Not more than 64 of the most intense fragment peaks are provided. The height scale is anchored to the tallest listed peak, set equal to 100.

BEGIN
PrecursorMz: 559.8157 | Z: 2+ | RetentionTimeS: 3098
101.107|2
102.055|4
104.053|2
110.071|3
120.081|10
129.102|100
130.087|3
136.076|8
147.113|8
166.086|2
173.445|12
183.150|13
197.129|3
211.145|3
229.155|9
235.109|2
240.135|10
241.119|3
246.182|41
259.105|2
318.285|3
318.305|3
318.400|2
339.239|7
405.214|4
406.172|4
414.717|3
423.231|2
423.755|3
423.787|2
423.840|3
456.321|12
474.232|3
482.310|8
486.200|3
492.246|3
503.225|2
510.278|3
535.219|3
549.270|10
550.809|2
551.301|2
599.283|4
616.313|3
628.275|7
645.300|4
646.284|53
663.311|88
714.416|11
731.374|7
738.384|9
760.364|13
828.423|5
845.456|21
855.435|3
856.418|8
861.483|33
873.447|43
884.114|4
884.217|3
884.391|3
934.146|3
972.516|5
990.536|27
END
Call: KEFSGNPIKV (near certain)
Modifications: none
Elemental formula: C51H83N13O15
Calculated mass: 1117.6132 Da
Mass error: +3.3 ppm
Share of listed intensity explained: 67%
Backbone bonds with an ion: 8 of 9
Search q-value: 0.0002
Taxon: Homo sapiens
Order taken from the database: K9-V10
Assignments: 663.311: b6, 646.284: b6-NH3, 873.447: b8, 246.182: y2, 861.483: y8, 990.536: y9, 845.456: a8, 760.364: b7, 183.150: int. PI-CO, 456.321: y4, 714.416: y7, 549.270: b5, 120.081: imm. F, 240.135: b2-H2O, 229.155: y2-NH3, 856.418: b8-NH3, 339.239: int. PIK, 972.516: y9-H2O, 102.055: imm. E, 645.300: b6-H2O, 405.214: b3, 406.172: int. FSGN, 211.145: int. PI, 241.119: b2-NH3, 855.435: b8-H2O, 492.246: b4, 474.232: b4-H2O, 235.109: int. FS, 550.809: precursor-H2O^2+, 259.105: int. SGN, 551.301: precursor-NH3^2+, 101.107: a1

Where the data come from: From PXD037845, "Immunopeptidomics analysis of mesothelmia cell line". Sample origin: Homo sapiens. Digestion enzyme: none used. The data come from Orbitrap Fusion.